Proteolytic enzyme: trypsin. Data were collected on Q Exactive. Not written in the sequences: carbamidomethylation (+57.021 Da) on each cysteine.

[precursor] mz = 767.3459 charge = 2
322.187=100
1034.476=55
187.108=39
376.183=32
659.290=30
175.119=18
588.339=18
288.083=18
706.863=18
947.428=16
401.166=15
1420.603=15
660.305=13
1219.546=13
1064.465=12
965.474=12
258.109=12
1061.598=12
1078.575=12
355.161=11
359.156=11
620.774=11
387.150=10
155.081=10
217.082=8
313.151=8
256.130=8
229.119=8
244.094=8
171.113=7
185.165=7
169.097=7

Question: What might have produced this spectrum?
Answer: IGDDVSEDDLVNDK, probability 0.99

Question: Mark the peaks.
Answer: y3 = 376.183, y5 = 588.339, y8 = 947.428, y9 = 1034.476, y13 = 1420.603, b2 = 171.113, b4 = 401.166, y3-NH3 = 359.156, internal-GDD = 288.083, internal-GDDV = 387.150

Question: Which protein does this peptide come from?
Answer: AMP-dependent synthetase/ligase domain-containing protein (THAPSDRAFT_262242, B8BZX2, Thalassiosira pseudonana), residues 502 to 515.